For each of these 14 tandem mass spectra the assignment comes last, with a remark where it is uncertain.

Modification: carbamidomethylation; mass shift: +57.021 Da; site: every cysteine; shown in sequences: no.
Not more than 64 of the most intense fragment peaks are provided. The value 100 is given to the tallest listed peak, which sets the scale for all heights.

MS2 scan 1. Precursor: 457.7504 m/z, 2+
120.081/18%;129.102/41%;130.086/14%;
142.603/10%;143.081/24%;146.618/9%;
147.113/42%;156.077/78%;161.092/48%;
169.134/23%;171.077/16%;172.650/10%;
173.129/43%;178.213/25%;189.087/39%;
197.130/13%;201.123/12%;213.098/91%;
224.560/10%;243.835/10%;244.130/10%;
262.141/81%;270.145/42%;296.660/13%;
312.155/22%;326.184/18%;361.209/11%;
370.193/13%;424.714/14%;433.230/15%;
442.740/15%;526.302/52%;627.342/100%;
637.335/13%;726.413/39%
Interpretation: STVTSLLGH
Estimated confidence: confident, 99%
Other possibilities: none close
Modifications: none
Molecular formula: C39H67N11O14
Theoretical neutral mass: 913.4869 Da
What each peak is: y1 at 156.077, a2 at 161.092, b2-18 at 171.077, int TV-28 at 173.129, b2 at 189.087, int TV at 201.123, y2 at 213.098, b3-18 at 270.145, y3 at 326.184, y5 at 526.302, y6 at 627.342, y7 at 726.413

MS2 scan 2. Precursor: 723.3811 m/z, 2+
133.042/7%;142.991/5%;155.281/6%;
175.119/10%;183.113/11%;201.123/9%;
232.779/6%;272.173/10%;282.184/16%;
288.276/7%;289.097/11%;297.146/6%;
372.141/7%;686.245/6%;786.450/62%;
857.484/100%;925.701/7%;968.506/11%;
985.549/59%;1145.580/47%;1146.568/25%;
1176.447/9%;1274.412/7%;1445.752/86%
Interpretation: VTVCQAGGVDALVR picked at isotope +1
Estimated confidence: fairly confident, 90%
Other possibilities: none close
Modifications: only the fixed ones
Molecular formula: C60H105N19O20S
Theoretical neutral mass: 1443.7504 Da
What each peak is: imm. C(cam) at 133.042, y1 at 175.119, b2-18 at 183.113, b2 at 201.123, b3-18 at 282.184, int CQ at 289.097, y8 at 786.450, y9 at 857.484, y10-17 at 968.506, y10 at 985.549, y11 at 1145.580

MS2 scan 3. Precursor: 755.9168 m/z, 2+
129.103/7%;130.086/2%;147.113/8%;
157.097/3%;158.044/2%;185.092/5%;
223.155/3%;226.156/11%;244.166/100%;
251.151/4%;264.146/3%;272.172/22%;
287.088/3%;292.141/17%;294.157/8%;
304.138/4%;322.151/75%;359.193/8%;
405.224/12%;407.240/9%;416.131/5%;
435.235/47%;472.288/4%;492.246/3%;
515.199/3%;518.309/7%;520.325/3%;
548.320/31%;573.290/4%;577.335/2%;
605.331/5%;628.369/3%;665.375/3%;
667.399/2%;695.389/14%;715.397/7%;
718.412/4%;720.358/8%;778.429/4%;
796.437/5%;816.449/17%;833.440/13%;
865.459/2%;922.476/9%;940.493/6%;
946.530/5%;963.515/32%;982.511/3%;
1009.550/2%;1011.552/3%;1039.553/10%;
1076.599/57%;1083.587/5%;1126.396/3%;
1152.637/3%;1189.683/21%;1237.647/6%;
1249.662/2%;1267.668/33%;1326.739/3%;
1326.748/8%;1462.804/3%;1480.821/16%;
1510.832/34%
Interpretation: unidentified

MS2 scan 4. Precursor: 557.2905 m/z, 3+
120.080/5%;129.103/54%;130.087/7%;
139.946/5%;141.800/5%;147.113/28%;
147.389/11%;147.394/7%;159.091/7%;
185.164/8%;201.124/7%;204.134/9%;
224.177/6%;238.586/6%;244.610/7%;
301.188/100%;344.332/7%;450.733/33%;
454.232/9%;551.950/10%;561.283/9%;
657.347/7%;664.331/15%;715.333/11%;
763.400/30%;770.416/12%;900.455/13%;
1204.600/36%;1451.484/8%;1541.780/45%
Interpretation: KLDLN[+0.9840]NAHVDTFPGK
Estimated confidence: tentative, 50%
Other possibilities: KLDLNN[+0.9840]AHVDTFPGK - tentative, 40%
Same sequence; the site is what is uncertain.
What each peak is for the leading candidate: imm. F at 120.080, y1-18 at 129.103, y1-17 at 130.087, y1 at 147.113, y2 at 204.134, b2-18 at 224.177, y3 at 301.188, y8^2+ at 450.733, b8^2+ at 454.232, b10^2+ at 561.283, y6 at 664.331, y7 at 763.400, y8 at 900.455, b11-18 at 1204.600, y14 at 1541.780

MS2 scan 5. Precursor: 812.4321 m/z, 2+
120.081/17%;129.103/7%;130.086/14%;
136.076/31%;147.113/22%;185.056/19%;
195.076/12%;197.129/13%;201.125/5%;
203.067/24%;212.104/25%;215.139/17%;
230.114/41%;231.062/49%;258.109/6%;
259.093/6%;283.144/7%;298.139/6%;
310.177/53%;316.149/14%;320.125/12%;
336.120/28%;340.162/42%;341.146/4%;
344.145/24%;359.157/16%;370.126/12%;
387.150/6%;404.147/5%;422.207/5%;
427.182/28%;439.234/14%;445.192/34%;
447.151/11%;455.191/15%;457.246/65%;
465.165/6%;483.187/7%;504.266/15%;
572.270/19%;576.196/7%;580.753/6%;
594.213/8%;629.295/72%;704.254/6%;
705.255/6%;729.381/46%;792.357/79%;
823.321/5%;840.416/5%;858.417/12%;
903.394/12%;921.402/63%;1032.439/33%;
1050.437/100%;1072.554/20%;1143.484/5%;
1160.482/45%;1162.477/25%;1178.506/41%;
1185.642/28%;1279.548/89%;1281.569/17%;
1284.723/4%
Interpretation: PNQVLTIEPQN[+0.9840]ELK
Estimated confidence: fairly confident, 90%
Other possibilities: none close
Modifications: deamidation on N11
Molecular formula: C71H118N18O25
Theoretical neutral mass: 1622.8516 Da
What each peak is: y1-18 at 129.103, y1-17 at 130.086, y1 at 147.113, b2-17 at 195.076, b2 at 212.104, b3 at 340.162, b4-17 at 422.207, b4 at 439.234, y4 at 504.266, y6 at 729.381, y7-18 at 840.416, y7 at 858.417, y9 at 1072.554, y10 at 1185.642

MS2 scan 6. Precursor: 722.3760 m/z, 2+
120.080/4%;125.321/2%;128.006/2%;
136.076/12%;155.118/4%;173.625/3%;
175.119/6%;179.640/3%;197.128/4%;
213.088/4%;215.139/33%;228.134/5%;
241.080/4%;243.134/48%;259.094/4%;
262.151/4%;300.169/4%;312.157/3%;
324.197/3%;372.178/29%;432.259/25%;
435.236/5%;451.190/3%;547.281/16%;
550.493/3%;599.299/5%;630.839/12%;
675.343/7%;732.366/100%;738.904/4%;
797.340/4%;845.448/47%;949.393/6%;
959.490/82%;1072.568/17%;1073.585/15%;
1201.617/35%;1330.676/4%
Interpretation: LEELNLGQN[+0.9840]GISR
Estimated confidence: confident, 99%
Other possibilities: none close
Modifications: deamidation on N9
Molecular formula: C60H102N18O23
Theoretical neutral mass: 1442.7365 Da
What each peak is: y1 at 175.119, a2 at 215.139, int LN at 228.134, int EE-18 at 241.080, b2 at 243.134, int EE at 259.094, y2 at 262.151, b3 at 372.178, y4 at 432.259, y5 at 547.281, b5 at 599.299, y6 at 675.343, y7 at 732.366, y8 at 845.448, y9 at 959.490, y10 at 1072.568, y11 at 1201.617, y12 at 1330.676

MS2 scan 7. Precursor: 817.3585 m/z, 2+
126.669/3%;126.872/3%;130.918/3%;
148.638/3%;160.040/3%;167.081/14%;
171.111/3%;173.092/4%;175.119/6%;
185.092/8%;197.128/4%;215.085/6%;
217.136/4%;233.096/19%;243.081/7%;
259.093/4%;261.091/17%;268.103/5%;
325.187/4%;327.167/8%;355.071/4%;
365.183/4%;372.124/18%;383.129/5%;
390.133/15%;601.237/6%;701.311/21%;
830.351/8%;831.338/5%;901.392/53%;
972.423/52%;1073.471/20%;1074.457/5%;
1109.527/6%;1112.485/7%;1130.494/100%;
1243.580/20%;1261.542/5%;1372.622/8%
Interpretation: EMELGTAAETYMMR picked at isotope +1
Estimated confidence: confident, 99%
Other possibilities: none close
Modifications: none
Molecular formula: C67H109N17O24S3
Theoretical neutral mass: 1631.6994 Da
What each peak is: int LG at 171.111, int TA at 173.092, y1 at 175.119, a2 at 233.096, b2-18 at 243.081, b2 at 261.091, b3-18 at 372.124, b3 at 390.133, y5 at 701.311, y6 at 830.351, y7 at 901.392, y8 at 972.423, y9 at 1073.471, y10-18 at 1112.485, y10 at 1130.494, y11 at 1243.580, y12 at 1372.622

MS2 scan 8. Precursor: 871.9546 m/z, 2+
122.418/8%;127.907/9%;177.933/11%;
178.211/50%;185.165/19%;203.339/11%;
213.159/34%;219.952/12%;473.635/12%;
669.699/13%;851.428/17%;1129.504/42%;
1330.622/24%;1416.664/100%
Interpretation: LVISSLDYTLDSYPR picked at isotope +1
Estimated confidence: fairly confident, 90%
Other possibilities: none close
Modifications: none
Molecular formula: C79H124N18O26
Theoretical neutral mass: 1740.8934 Da
What each peak is: a2 at 185.165, b2 at 213.159, y7 at 851.428, y9 at 1129.504, y12 at 1416.664

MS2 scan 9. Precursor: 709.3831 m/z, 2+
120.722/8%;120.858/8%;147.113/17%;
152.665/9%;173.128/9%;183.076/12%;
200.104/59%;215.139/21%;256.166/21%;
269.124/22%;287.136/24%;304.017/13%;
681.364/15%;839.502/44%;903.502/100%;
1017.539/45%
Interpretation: AQSINPINM[+15.9949]TIAK picked at isotope +1
Estimated confidence: fairly confident, 85%
Other possibilities: anything else - doubtful, 15%
Modifications: oxidation on M9
Molecular formula: C60H105N17O20S
Theoretical neutral mass: 1415.7443 Da
What each peak is: y1 at 147.113, b2-17 at 183.076, b2 at 200.104, int TI at 215.139, b3-18 at 269.124, b3 at 287.136, y8-64 at 839.502, y8 at 903.502, y9 at 1017.539

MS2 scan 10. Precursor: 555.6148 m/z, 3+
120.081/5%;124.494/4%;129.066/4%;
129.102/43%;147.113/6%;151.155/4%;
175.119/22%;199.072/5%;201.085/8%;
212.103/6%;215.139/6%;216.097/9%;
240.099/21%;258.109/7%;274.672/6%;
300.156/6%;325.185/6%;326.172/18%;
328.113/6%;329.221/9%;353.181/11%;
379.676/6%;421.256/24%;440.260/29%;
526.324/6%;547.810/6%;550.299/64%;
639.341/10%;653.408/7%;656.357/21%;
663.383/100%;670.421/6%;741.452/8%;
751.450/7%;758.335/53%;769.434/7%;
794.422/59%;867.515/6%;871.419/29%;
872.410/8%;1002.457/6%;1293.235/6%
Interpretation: SQSKPN[+0.9840]DIMLEVFR
Estimated confidence: fairly confident, 90%
Other possibilities: none close
Modifications: deamidation on N6
Molecular formula: C72H117N19O24S
Theoretical neutral mass: 1663.8240 Da
What each peak is: imm. F at 120.081, y1 at 175.119, b2-17 at 199.072, b2 at 216.097, int PN[+0.9840]D at 328.113, y3 at 421.256, y4 at 550.299, y5 at 663.383, b7 at 758.335, y6 at 794.422, b8 at 871.419, b9 at 1002.457

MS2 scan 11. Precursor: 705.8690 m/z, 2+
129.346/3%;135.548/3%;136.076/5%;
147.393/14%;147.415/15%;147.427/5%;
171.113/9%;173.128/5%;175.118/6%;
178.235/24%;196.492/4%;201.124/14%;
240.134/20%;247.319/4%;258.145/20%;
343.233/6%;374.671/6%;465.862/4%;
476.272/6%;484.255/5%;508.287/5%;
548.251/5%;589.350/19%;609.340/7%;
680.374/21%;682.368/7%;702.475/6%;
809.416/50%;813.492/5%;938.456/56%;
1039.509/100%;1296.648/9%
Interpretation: LGSLTEEATGLYR picked at isotope +1
Estimated confidence: confident, 99%
Other possibilities: none close
Modifications: none
Molecular formula: C61H100N16O22
Theoretical neutral mass: 1408.7198 Da
What each peak is: imm. Y at 136.076, b2 at 171.113, int SL-28 at 173.128, y1 at 175.118, int SL at 201.124, b3-18 at 240.134, b3 at 258.145, y4 at 508.287, y5 at 609.340, y6 at 680.374, y7 at 809.416, y8 at 938.456, y9 at 1039.509, y12 at 1296.648

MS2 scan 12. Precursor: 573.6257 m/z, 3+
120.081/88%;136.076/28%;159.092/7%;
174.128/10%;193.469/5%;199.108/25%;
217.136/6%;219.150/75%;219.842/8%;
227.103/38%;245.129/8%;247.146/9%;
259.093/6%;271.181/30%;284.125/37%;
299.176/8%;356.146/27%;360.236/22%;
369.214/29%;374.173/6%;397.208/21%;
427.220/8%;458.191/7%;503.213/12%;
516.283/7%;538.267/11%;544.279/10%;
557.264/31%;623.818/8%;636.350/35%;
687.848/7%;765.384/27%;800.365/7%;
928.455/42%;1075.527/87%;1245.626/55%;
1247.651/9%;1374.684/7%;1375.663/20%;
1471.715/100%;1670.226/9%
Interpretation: VFPEGIFYEFEGRK picked at isotope +1
Estimated confidence: confident, 99%
Other possibilities: none close
Modifications: none
Molecular formula: C83H116N18O22
Theoretical neutral mass: 1716.8512 Da
What each peak is: imm. F at 120.081, imm. Y at 136.076, int PE-28 at 199.108, int FP-28 at 217.136, a2 at 219.150, int PE at 227.103, int FP at 245.129, b2 at 247.146, int PEG at 284.125, y3 at 360.236, int FPE at 374.173, int PEGI at 397.208, y8^2+ at 538.267, int PEGIF at 544.279, y5 at 636.350, y11^2+ at 687.848, y6 at 765.384, y7 at 928.455, y8 at 1075.527, y10 at 1245.626, y11 at 1374.684, y12 at 1471.715

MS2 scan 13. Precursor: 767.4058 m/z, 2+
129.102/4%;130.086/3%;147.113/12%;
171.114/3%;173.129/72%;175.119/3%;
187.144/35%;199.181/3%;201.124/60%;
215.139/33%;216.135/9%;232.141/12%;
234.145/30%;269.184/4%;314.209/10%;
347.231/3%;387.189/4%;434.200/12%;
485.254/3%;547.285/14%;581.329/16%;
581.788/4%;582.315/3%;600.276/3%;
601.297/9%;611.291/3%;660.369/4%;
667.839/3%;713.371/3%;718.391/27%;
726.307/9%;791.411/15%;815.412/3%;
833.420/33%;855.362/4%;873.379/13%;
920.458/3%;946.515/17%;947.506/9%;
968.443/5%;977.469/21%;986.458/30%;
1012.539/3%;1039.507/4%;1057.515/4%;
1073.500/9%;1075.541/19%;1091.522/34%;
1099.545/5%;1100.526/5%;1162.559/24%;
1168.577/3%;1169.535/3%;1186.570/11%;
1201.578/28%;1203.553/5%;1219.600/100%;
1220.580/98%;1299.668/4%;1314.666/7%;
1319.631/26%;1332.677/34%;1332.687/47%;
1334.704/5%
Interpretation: SLIGSEIDHSFISK picked at isotope +1
Estimated confidence: confident, 99%
Other possibilities: none close
Modifications: none
Molecular formula: C68H109N17O23
Theoretical neutral mass: 1531.7882 Da
What each peak is: y1-18 at 129.102, y1-17 at 130.086, y1 at 147.113, int IG at 171.114, a2 at 173.129, b2 at 201.124, y2-18 at 216.135, y2 at 234.145, b3 at 314.209, y3 at 347.231, int IGSE at 387.189, int HSFI at 485.254, y5 at 581.329, y10^2+ at 581.788, y11-18^2+ at 601.297, y6 at 718.391, b8 at 815.412, y7 at 833.420, y8 at 946.515, b10 at 1039.507, y9-18 at 1057.515, y9 at 1075.541, y10 at 1162.559, b11-18 at 1168.577, b11 at 1186.570, y11-18 at 1201.578, y11 at 1219.600, b12 at 1299.668, y12-18 at 1314.666, y12 at 1332.677

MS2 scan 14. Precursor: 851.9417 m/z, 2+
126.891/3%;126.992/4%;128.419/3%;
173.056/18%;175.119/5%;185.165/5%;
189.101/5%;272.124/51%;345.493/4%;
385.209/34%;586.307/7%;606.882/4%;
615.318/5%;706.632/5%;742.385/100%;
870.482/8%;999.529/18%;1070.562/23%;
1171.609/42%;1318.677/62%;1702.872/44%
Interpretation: [+43.0058]-EVIFTAEKPPNSATR
Estimated confidence: fairly confident, 90%
Other possibilities: none close
Modifications: carbamylation on the N-terminus
Molecular formula: C74H119N21O25
Theoretical neutral mass: 1701.8686 Da
What each peak is: b1 at 173.056, y1 at 175.119, b2 at 272.124, b3 at 385.209, y11^2+ at 586.307, b5-18 at 615.318, y7 at 742.385, y8 at 870.482, y9 at 999.529, y10 at 1070.562, y11 at 1171.609, y12 at 1318.677, precursor at 1702.872

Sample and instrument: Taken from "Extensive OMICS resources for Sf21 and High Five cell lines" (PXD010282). Organisms in this study: Spodoptera frugiperda and Trichoplusia ni. Proteins were subjected to digestion with trypsin. Fragment peaks have been charge-reduced to 1+ wherever their charge could be determined.